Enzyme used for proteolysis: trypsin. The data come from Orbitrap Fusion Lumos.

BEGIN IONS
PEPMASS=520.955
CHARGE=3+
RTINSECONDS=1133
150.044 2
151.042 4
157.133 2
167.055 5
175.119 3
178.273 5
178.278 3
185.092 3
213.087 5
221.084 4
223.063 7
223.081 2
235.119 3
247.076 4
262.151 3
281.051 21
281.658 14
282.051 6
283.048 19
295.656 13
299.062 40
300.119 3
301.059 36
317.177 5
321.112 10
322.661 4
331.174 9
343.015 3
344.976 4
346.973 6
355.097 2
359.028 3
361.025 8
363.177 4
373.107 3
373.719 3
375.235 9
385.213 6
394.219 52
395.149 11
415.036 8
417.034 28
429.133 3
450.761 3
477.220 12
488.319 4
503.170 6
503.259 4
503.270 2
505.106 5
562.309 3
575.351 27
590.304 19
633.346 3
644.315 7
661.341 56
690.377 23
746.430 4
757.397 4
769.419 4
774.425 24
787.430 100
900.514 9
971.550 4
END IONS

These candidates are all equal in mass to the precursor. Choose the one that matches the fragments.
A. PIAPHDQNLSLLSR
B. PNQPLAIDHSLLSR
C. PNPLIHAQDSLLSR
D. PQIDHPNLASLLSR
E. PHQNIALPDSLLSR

PHQNIALPDSLLSR, candidate E.

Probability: 99%
Fragment annotation: 175.12 is y(1) | 185.09 is internal PD-CO | 213.09 is internal PD | 235.12 is b(2) | 262.15 is y(2) | 295.66 is b(5)++ | 300.12 is internal PDS | 322.66 is b(6)-NH3++ | 331.17 is b(6)++ | 363.18 is b(3) | 375.24 is y(3) | 385.21 is y(7)-H2O++ | 394.22 is y(7)++ | 450.76 is y(8)++ | 477.22 is b(4) | 488.32 is y(4) | 562.31 is a(5) | 575.35 is y(5) | 590.30 is b(5) | 633.35 is a(6) | 644.32 is b(6)-NH3 | 661.34 is b(6) | 690.38 is y(6) | 746.43 is a(7) | 757.40 is b(7)-NH3 | 769.42 is y(7)-H2O | 774.43 is b(7) | 787.43 is y(7) | 900.51 is y(8) | 971.55 is y(9)